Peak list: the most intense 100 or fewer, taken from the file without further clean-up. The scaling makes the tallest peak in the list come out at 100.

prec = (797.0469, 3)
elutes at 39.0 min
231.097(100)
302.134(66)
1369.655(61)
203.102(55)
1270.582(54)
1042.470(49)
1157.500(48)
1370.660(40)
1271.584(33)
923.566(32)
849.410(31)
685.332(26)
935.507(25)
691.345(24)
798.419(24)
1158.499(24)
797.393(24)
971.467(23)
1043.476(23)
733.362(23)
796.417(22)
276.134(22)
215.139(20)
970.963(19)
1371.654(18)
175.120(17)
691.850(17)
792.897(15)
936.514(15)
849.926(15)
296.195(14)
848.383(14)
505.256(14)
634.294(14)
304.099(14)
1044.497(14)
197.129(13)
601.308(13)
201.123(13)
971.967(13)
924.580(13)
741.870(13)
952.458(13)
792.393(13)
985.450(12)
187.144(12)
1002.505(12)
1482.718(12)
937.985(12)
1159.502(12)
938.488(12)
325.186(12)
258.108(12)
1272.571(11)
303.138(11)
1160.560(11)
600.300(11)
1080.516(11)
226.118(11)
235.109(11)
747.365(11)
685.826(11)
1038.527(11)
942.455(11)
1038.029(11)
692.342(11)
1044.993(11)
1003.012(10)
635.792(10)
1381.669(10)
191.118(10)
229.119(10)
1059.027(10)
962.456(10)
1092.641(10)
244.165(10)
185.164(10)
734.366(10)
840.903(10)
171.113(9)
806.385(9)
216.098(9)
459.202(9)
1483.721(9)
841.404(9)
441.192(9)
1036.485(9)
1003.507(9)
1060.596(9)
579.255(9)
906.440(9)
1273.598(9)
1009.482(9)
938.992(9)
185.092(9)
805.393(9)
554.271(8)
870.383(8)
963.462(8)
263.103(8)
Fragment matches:
175.12 y1+ +R
505.26 y4+ +AVC[+57.0215]
634.29 y5+ +E
733.36 y6+ +V
848.38 y7+ +D
985.45 y8+ +H
1042.47 y9+ +G
1157.50 y10+ +D
579.26 y10++
1270.58 y11+ +I
635.79 y11++
1369.66 y12+ +V
685.33 y12++
1482.72 y13+ +I
741.87 y13++
792.39 y14++ +T
849.41 y15++ +N
942.46 y16++ +W
970.96 y17++ +G
1044.50 y18++ +F
231.10 b2+ +TE
302.13 b3+ +A
840.90 y15-NH3++
962.46 y17-NH3++
203.10 a2+
171.11 AV internal
187.14 TI-CO internal
197.13 TI-H2O internal
201.12 ID-CO internal
215.14 TI internal
216.10 NT internal
229.12 ID internal
276.13 AFG internal
303.14 b3+ iso1
734.37 y6+ iso1
792.90 y14++ iso1
841.40 y15-NH3++ iso1
971.47 y17++ iso1
971.97 y17++ iso2
1043.48 y9+ iso1
1044.99 y18++ iso1
1158.50 y10+ iso1
1159.50 y10+ iso2
1271.58 y11+ iso1
1370.66 y12+ iso1
1371.65 y12+ iso2
1483.72 y13+ iso1
Top candidate: TEAFGWNTIVIDGHDVEAVC[+57.0215]R (almost certain)
Error: +0.8 ppm
Intensity explained: 62%
Precursor neutral mass: 2388.119 Da

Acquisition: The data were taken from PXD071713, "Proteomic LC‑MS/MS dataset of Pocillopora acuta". Taxonomy: Pocillopora acuta. Experimental condition: material: whole larvae (pool of 10); time: stage 4 settler. Digestion enzyme: trypsin. Acquisition: HCD on Q Exactive HF.